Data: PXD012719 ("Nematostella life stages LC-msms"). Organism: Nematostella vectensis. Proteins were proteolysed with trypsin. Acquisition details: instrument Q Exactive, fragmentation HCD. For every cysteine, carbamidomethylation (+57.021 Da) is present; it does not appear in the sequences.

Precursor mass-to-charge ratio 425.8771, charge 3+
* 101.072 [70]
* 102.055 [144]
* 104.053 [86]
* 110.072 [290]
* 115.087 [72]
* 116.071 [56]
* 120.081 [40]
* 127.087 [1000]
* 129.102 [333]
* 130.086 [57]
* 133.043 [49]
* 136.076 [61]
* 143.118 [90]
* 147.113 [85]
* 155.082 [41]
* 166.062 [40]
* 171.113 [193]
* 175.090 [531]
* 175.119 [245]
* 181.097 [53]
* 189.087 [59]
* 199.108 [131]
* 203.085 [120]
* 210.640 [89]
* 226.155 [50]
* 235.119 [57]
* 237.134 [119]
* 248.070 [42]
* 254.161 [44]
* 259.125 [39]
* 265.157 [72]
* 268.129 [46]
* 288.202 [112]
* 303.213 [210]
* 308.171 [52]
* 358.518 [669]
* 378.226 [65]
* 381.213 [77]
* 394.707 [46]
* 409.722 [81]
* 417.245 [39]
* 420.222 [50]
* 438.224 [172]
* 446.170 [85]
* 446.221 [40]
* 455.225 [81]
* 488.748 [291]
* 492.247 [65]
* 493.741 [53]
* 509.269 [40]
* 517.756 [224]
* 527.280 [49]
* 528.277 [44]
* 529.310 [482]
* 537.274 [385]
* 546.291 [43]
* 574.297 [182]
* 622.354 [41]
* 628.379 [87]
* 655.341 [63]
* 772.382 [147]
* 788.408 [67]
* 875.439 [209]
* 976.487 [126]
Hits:
1. AMPTSCVPEKR [99%]
PTMs: only the fixed ones
Precursor mass error: -1.3 ppm
Matched intensity: 46%
Backbone bonds with an ion: 8 of 10
Source protein: UMOD/GP2/OIT3-like D8C domain-containing protein (NEMVEDRAFT_v1g239786, A7RPI5)
Precursor neutral mass: 1274.609 Da
Order taken from the database: A1-M2, P8-E9
Fragment matches:
* 101.072 [70] "?"
* 102.055 [144] "imm E"
* 104.053 [86] "imm M"
* 110.072 [290] "?"
* 115.087 [72] "?"
* 116.071 [56] "?"
* 120.081 [40] "?"
* 127.087 [1000] "?"
* 129.102 [333] "?"
* 130.086 [57] "?"
* 133.043 [49] "imm C(cam)"
* 136.076 [61] "?"
* 143.118 [90] "?"
* 147.113 [85] "?"
* 155.082 [41] "?"
* 166.062 [40] "?"
* 171.113 [193] "?"
* 175.090 [531] "a_2"
* 175.119 [245] "y_1"
* 181.097 [53] "?"
* 189.087 [59] "?"
* 199.108 [131] "?"
* 203.085 [120] "b_2"
* 210.640 [89] "?"
* 226.155 [50] "?"
* 235.119 [57] "?"
* 237.134 [119] "?"
* 248.070 [42] "?"
* 254.161 [44] "?"
* 259.125 [39] "?"
* 265.157 [72] "y_4++"
* 268.129 [46] "?"
* 288.202 [112] "?"
* 303.213 [210] "y_2"
* 308.171 [52] "?"
* 358.518 [669] "y_9+++"
* 378.226 [65] "?"
* 381.213 [77] "?"
* 394.707 [46] "y_6++"
* 409.722 [81] "?"
* 417.245 [39] "?"
* 420.222 [50] "?"
* 438.224 [172] "y_7++"
* 446.170 [85] "internal PTSC"
* 446.221 [40] "?"
* 455.225 [81] "?"
* 488.748 [291] "y_8++"
* 492.247 [65] "?"
* 493.741 [53] "?"
* 509.269 [40] "?"
* 517.756 [224] "?"
* 527.280 [49] "?"
* 528.277 [44] "?"
* 529.310 [482] "y_4"
* 537.274 [385] "y_9++"
* 546.291 [43] "?"
* 574.297 [182] "?"
* 622.354 [41] "?"
* 628.379 [87] "y_5"
* 655.341 [63] "?"
* 772.382 [147] "?"
* 788.408 [67] "y_6"
* 875.439 [209] "y_7"
* 976.487 [126] "y_8"